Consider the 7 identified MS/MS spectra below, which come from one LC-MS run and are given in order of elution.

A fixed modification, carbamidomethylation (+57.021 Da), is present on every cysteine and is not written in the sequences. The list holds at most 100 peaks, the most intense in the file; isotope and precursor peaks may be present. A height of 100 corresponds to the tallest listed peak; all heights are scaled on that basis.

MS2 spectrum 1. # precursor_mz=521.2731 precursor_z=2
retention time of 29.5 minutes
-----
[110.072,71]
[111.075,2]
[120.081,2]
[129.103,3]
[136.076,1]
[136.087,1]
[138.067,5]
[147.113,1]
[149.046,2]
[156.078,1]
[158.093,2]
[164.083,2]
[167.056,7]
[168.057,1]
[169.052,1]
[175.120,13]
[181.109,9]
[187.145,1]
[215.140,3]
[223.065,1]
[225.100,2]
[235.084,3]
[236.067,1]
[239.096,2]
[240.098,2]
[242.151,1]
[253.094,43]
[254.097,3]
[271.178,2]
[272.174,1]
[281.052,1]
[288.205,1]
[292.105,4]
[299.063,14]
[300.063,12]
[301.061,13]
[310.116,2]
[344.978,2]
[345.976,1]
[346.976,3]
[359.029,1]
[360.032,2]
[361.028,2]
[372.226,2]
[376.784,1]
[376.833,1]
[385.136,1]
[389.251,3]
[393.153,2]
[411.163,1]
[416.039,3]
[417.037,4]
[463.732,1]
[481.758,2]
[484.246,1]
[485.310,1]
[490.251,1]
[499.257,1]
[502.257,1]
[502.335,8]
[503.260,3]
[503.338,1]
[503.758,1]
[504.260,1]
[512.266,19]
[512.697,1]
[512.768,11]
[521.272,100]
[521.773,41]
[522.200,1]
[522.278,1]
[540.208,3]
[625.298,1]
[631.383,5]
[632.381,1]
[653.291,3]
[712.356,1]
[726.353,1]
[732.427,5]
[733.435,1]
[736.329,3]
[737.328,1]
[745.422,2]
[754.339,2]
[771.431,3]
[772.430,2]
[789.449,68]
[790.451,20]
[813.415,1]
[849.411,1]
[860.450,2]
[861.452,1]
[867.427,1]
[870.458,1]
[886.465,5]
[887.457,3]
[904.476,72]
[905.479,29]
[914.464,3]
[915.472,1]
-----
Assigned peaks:
mz,ion
175.120,y1
288.205,y2
389.251,y3
502.335,y4
631.383,y5
732.427,y6
789.449,y7
904.476,y8
253.094,b2
310.116,b3
411.163,b4
540.208,b5
653.291,b6
754.339,b7
867.427,b8
158.093,y1-NH3
271.178,y2-NH3
372.226,y3-NH3
485.310,y4-NH3
771.431,y7-H2O
886.465,y8-H2O
887.457,y8-NH3
235.084,b2-H2O
236.067,b2-NH3
292.105,b3-H2O
393.153,b4-H2O
736.329,b7-H2O
849.411,b8-H2O
225.100,a2
625.298,a6
512.266,precursor-H2O++
521.272,precursor++
187.145,internal LT-CO
215.140,internal LT
110.072,H immonium
111.075,H immonium isotope
254.097,b2 isotope
503.338,y4 isotope
512.768,precursor-H2O++ isotope
521.773,precursor++ isotope
522.278,precursor++ 2nd isotope
632.381,y5 isotope
733.435,y6 isotope
737.328,b7-H2O isotope
772.430,y7-H2O isotope
790.451,y7 isotope
905.479,y8 isotope
Match: HN[Deamidated]GTELTLR (confident, 99%)
PTMs: deamidation on N2 | Protein's organism: Homo sapiens | Residues the ladder does not order: none

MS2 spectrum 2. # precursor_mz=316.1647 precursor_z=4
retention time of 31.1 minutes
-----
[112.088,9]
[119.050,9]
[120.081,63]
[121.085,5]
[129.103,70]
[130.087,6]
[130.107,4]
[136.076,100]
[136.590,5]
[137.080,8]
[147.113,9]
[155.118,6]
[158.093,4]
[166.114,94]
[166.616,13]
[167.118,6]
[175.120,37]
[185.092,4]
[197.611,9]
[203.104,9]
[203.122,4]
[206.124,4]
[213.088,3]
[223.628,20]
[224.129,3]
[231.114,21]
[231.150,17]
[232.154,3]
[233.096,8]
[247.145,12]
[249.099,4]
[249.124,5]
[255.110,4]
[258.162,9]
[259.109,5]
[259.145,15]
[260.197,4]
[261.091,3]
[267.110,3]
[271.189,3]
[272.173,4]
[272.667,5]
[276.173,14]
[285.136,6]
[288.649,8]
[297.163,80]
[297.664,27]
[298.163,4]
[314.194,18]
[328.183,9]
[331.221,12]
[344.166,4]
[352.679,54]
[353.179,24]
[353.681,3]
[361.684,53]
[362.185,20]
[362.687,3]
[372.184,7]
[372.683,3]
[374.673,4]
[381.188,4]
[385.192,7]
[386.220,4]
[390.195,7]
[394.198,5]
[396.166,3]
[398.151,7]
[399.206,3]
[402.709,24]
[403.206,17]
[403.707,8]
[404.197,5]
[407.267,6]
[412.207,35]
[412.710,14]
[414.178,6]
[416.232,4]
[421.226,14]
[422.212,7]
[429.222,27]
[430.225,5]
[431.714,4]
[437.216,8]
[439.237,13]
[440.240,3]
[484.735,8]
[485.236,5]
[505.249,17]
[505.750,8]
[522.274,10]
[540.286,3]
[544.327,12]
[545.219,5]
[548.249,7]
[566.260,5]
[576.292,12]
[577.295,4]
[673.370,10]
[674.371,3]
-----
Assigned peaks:
mz,ion
175.120,y1
331.221,y2
166.114,y2++
223.628,y3++
297.163,y4++
361.684,y5++
412.207,y6++
276.173,b2
439.237,b3
540.286,b4
158.093,y1-NH3
314.194,y2-NH3
429.222,y3-NH3
576.292,y4-NH3
288.649,y4-NH3++
352.679,y5-H2O++
403.206,y6-H2O++
484.735,y7-H2O++
258.162,b2-H2O
259.145,b2-NH3
421.226,b3-H2O
422.212,b3-NH3
522.274,b4-H2O
548.249,internal EFDR
112.088,R-NH3 immonium
120.081,F immonium
136.076,Y immonium
121.085,F immonium isotope
137.080,Y immonium isotope
166.616,y2++ isotope
167.118,y2++ 2nd isotope
224.129,y3++ isotope
297.664,y4++ isotope
298.163,y4++ 2nd isotope
353.179,y5-H2O++ isotope
353.681,y5-H2O++ 2nd isotope
362.185,y5++ isotope
362.687,y5++ 2nd isotope
403.707,y6-H2O++ isotope
412.710,y6++ isotope
430.225,y3-NH3 isotope
440.240,b3 isotope
485.236,y7-H2O++ isotope
577.295,y4-NH3 isotope
Match: KFYTEFDRR (confident, 99%)
PTMs: none | Protein's organism: Homo sapiens | Residues the ladder does not order: K1-F2

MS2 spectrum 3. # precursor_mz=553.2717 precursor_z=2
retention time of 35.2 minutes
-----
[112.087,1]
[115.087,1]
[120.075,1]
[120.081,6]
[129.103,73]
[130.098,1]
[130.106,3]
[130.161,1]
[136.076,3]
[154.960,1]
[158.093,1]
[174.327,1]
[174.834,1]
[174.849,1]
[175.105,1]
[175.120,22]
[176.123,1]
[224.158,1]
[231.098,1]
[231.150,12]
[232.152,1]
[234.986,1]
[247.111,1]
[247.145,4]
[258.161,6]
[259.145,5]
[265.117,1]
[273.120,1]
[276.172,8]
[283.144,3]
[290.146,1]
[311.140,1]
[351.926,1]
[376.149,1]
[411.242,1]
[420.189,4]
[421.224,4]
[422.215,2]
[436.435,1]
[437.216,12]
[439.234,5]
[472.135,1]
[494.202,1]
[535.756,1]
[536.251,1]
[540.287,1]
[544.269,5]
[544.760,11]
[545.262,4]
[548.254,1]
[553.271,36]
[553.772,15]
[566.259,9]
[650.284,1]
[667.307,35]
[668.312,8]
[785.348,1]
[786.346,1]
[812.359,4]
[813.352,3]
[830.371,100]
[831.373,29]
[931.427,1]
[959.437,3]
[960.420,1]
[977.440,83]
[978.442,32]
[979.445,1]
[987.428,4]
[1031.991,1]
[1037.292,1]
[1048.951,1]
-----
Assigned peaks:
mz,ion
175.120,y1
290.146,y2
437.216,y3
566.259,y4
667.307,y5
830.371,y6
977.440,y7
276.172,b2
439.234,b3
540.287,b4
931.427,b7
158.093,y1-NH3
273.120,y2-NH3
420.189,y3-NH3
548.254,y4-H2O
650.284,y5-NH3
812.359,y6-H2O
813.352,y6-NH3
959.437,y7-H2O
960.420,y7-NH3
258.161,b2-H2O
259.145,b2-NH3
421.224,b3-H2O
411.242,a3
544.269,precursor-H2O++
544.760,precursor-NH3++
553.271,precursor++
231.098,internal TE
247.111,internal YT-H2O
265.117,internal YT
283.144,internal FY-CO
311.140,internal FY
112.087,R-NH3 immonium
120.081,F immonium
136.076,Y immonium
176.123,y1 isotope
545.262,precursor-NH3++ isotope
553.772,precursor++ isotope
668.312,y5 isotope
831.373,y6 isotope
978.442,y7 isotope
979.445,y7 2nd isotope
Match: KFYTEFDR (confident, 99%)
PTMs: none | Protein's organism: Homo sapiens | Residues the ladder does not order: none

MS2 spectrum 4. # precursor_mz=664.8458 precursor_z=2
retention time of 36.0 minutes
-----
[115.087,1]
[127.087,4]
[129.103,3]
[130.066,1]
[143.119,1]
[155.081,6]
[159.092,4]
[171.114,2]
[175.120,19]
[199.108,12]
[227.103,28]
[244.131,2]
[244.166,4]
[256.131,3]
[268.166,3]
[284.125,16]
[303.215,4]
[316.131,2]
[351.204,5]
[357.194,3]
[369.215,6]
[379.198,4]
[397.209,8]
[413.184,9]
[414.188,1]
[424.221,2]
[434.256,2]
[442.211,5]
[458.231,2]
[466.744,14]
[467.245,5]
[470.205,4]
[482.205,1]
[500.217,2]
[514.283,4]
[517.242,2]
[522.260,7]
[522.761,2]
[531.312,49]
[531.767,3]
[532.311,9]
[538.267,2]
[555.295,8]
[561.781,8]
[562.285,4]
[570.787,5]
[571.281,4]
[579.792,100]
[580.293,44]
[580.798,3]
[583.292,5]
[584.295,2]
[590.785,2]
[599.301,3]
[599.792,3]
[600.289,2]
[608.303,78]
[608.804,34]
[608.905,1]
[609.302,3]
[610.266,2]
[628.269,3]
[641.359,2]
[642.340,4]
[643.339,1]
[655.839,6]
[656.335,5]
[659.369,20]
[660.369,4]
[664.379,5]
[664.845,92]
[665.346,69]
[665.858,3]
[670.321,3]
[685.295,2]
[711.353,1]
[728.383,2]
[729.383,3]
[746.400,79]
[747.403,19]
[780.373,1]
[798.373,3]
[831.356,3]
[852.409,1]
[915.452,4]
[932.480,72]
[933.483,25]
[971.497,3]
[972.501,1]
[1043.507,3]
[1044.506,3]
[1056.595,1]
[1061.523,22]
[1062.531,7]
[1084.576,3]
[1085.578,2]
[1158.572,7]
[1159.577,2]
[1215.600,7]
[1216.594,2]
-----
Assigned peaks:
mz,ion
175.120,y1
303.215,y2
434.256,y3
531.312,y4
659.369,y5
746.400,y6
932.480,y7
466.744,y7++
1061.523,y8
1158.572,y9
579.792,y9++
1215.600,y10
608.303,y10++
171.114,b2
268.166,b3
397.209,b4
583.292,b5
670.321,b6
798.373,b7
514.283,y4-NH3
642.340,y5-NH3
728.383,y6-H2O
915.452,y7-NH3
458.231,y7-NH3++
1043.507,y8-H2O
522.260,y8-H2O++
570.787,y9-H2O++
571.281,y9-NH3++
599.301,y10-H2O++
599.792,y10-NH3++
379.198,b4-H2O
780.373,b7-H2O
143.119,a2
369.215,a4
555.295,a5
655.839,precursor-H2O++
664.845,precursor++
127.087,internal GP-CO
155.081,internal GP
199.108,internal PE-CO
227.103,internal PE
284.125,internal GPE
316.131,internal EW
357.194,internal PMK
413.184,internal PEW
470.205,internal GPEW
500.217,internal PEWS
159.092,W immonium
414.188,internal PEW isotope
467.245,y7++ isotope
522.761,y8-H2O++ isotope
532.311,y4 isotope
580.293,y9++ isotope
580.798,y9++ 2nd isotope
584.295,b5 isotope
600.289,y10-NH3++ isotope
608.804,y10++ isotope
609.302,y10++ 2nd isotope
643.339,y5-NH3 isotope
656.335,precursor-H2O++ isotope
660.369,y5 isotope
665.346,precursor++ isotope
747.403,y6 isotope
933.483,y7 isotope
1044.506,y8-H2O isotope
1062.531,y8 isotope
1159.577,y9 isotope
1216.594,y10 isotope
Match: LGPEWSQPMKR (confident, 99%)
PTMs: none | Protein's organism: Homo sapiens | Residues the ladder does not order: none

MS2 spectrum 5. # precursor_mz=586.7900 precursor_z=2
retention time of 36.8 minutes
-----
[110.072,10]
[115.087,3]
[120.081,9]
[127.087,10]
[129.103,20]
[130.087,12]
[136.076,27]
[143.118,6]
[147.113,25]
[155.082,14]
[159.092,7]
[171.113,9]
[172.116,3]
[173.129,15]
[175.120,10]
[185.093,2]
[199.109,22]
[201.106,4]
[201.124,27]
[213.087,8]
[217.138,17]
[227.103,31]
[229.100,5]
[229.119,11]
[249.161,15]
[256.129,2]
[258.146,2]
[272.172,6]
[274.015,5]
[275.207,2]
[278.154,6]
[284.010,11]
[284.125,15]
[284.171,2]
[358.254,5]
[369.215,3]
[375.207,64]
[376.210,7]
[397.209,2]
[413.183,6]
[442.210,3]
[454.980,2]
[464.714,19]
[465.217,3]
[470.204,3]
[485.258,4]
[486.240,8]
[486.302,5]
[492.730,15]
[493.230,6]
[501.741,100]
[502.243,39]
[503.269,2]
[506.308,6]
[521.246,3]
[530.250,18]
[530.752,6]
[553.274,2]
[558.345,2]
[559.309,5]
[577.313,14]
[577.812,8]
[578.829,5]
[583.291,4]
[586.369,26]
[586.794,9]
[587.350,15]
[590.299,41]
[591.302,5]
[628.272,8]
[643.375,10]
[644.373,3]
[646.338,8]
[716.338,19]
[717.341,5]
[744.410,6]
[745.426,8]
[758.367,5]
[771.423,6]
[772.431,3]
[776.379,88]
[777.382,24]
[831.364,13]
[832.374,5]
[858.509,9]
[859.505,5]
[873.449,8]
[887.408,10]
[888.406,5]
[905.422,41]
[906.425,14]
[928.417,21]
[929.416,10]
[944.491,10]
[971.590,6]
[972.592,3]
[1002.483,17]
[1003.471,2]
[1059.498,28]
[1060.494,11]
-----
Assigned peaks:
mz,ion
147.113,y1
278.154,y2
375.207,y3
503.269,y4
590.299,y5
776.379,y6
905.422,y7
1002.483,y8
501.741,y8++
1059.498,y9
530.250,y9++
171.113,b2
397.209,b4
583.291,b5
129.103,y1-H2O
130.087,y1-NH3
485.258,y4-H2O
486.240,y4-NH3
758.367,y6-H2O
887.408,y7-H2O
521.246,y9-H2O++
143.118,a2
369.215,a4
586.794,precursor++
127.087,internal GP-CO
155.082,internal GP
199.109,internal PE-CO
201.106,internal PM-CO
227.103,internal PE
229.100,internal PM
284.125,internal GPE
413.183,internal PEW
470.204,internal GPEW
628.272,internal PEWSQ
159.092,W immonium
172.116,b2 isotope
376.210,y3 isotope
502.243,y8++ isotope
530.752,y9++ isotope
591.302,y5 isotope
777.382,y6 isotope
888.406,y7-H2O isotope
906.425,y7 isotope
1060.494,y9 isotope
Match: LGPEWSQPMK (fairly confident, 90%)
PTMs: none | Protein's organism: Homo sapiens | Residues the ladder does not order: none

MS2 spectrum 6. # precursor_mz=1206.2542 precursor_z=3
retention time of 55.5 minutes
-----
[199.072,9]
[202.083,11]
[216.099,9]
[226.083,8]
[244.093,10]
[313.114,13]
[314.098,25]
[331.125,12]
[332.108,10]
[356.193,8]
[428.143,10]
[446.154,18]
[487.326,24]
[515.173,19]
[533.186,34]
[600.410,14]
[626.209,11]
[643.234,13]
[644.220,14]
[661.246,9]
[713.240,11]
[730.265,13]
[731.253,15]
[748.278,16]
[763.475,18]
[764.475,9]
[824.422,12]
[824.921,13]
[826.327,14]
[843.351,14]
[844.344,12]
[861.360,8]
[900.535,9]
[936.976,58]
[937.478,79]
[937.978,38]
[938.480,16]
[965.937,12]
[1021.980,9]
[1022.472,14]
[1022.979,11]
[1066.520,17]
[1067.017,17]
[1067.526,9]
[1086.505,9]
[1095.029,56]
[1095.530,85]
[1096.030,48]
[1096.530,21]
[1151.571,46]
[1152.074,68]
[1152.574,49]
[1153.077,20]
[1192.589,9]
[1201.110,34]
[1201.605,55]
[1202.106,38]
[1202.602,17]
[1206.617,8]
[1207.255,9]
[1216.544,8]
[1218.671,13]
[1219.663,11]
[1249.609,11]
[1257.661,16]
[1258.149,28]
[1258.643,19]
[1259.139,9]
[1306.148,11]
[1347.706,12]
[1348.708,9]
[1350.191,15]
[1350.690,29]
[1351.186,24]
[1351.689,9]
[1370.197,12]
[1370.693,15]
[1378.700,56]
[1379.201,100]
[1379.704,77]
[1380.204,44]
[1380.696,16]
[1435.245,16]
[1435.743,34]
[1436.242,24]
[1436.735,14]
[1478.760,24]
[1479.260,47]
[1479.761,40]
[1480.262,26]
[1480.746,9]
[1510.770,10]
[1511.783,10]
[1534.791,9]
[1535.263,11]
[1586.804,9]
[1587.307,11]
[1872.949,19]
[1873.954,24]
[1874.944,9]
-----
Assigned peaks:
mz,ion
487.326,y4
600.410,y5
763.475,y6
900.535,y7
1218.671,y10
1347.706,y11
1510.770,y12
824.422,y13++
1872.949,y15
936.976,y15++
1066.520,y18++
1095.029,y19++
1151.571,y20++
1201.110,y21++
1350.191,y24++
1378.700,y25++
1435.245,y26++
1478.760,y27++
332.108,b3
446.154,b4
533.186,b5
661.246,b6
748.278,b7
861.360,b8
1216.544,b12
1086.505,y19-NH3++
1192.589,y21-NH3++
1370.197,y25-NH3++
314.098,b3-H2O
428.143,b4-H2O
515.173,b5-H2O
643.234,b6-H2O
644.220,b6-NH3
730.265,b7-H2O
731.253,b7-NH3
843.351,b8-H2O
844.344,b8-NH3
202.083,internal NS
216.099,internal SQ
226.083,internal EN-H2O
244.093,internal EN
313.114,internal SEN-H2O
331.125,internal SEN
356.193,internal LGGQ
764.475,y6 isotope
824.921,y13++ isotope
937.478,y15++ isotope
937.978,y15++ 2nd isotope
938.480,y15++ 3rd isotope
1067.017,y18++ isotope
1067.526,y18++ 2nd isotope
1095.530,y19++ isotope
1096.030,y19++ 2nd isotope
1096.530,y19++ 3rd isotope
1152.074,y20++ isotope
1152.574,y20++ 2nd isotope
1153.077,y20++ 3rd isotope
1201.605,y21++ isotope
1202.106,y21++ 2nd isotope
1202.602,y21++ 3rd isotope
1219.663,y10 isotope
1348.708,y11 isotope
1350.690,y24++ isotope
1351.186,y24++ 2nd isotope
1351.689,y24++ 3rd isotope
1370.693,y25-NH3++ isotope
1379.201,y25++ isotope
1379.704,y25++ 2nd isotope
1380.204,y25++ 3rd isotope
1435.743,y26++ isotope
1436.242,y26++ 2nd isotope
1436.735,y26++ 3rd isotope
1479.260,y27++ isotope
1479.761,y27++ 2nd isotope
1480.262,y27++ 3rd isotope
1511.783,y12 isotope
1873.954,y15 isotope
1874.944,y15 2nd isotope
Match: DSENSQSLGGQIVLGGSDPQHYEGNFHYINLIK (confident, 99%)
PTMs: none | Protein's organism: Homo sapiens | Residues the ladder does not order: D1-E3, G10-I12, G16-D18, P19-Q20, G24-F26, N30-K33

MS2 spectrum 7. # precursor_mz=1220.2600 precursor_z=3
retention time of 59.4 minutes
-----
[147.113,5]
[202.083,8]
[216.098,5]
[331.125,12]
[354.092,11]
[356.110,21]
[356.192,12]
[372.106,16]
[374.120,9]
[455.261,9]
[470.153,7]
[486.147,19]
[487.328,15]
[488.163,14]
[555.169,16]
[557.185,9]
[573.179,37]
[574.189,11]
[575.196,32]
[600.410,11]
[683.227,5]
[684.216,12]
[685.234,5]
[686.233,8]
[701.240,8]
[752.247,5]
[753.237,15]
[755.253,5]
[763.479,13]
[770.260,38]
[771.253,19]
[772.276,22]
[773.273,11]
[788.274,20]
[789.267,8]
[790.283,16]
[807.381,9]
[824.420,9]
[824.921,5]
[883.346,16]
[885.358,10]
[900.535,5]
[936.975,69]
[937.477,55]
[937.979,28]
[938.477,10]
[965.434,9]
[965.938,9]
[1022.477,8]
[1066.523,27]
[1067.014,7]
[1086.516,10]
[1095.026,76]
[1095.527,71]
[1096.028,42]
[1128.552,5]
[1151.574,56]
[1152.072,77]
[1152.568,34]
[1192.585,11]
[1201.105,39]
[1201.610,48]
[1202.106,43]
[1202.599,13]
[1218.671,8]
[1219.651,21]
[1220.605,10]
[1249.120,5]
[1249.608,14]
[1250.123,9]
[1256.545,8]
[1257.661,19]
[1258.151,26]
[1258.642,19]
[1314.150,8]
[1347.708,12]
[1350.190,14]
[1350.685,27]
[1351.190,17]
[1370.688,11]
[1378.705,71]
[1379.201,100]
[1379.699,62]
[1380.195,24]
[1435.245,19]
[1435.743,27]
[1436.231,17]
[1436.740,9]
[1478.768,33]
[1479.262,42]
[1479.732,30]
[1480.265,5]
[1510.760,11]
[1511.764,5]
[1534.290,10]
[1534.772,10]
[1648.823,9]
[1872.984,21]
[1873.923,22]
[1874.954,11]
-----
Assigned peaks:
mz,ion
147.113,y1
487.328,y4
600.410,y5
763.479,y6
900.535,y7
1347.708,y11
1510.760,y12
824.420,y13++
936.975,y15++
1066.523,y18++
1095.026,y19++
1151.574,y20++
1201.105,y21++
1257.661,y22++
1350.190,y24++
1378.705,y25++
1435.245,y26++
1478.768,y27++
374.120,b3
488.163,b4
575.196,b5
790.283,b7
1086.516,y19-NH3++
1192.585,y21-NH3++
1249.120,y22-NH3++
1534.290,y28-NH3++
356.110,b3-H2O
470.153,b4-H2O
557.185,b5-H2O
685.234,b6-H2O
686.233,b6-NH3
772.276,b7-H2O
885.358,b8-H2O
202.083,internal NS
216.098,internal SQ
331.125,internal SEN
356.192,internal LGGQ
773.273,b7-H2O isotope
824.921,y13++ isotope
937.477,y15++ isotope
937.979,y15++ 2nd isotope
938.477,y15++ 3rd isotope
1095.527,y19++ isotope
1096.028,y19++ 2nd isotope
1152.072,y20++ isotope
1152.568,y20++ 2nd isotope
1201.610,y21++ isotope
1202.106,y21++ 2nd isotope
1202.599,y21++ 3rd isotope
1350.685,y24++ isotope
1351.190,y24++ 2nd isotope
1379.201,y25++ isotope
1379.699,y25++ 2nd isotope
1380.195,y25++ 3rd isotope
1435.743,y26++ isotope
1479.262,y27++ isotope
1511.764,y12 isotope
Match: [Acetyl]-DSENSQSLGGQIVLGGSDPQHYEGNFHYINLIK (confident, 99%)
PTMs: acetylation on the N-terminus | Protein's organism: Homo sapiens | Residues the ladder does not order: D1-E3, G10-Q11, G16-D18, P19-Q20, E23-F26, N30-I32

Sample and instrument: In terms of species, the sample is from Homo sapiens. Proteins were cut into peptides with trypsin. Precursor fragmentation: HCD.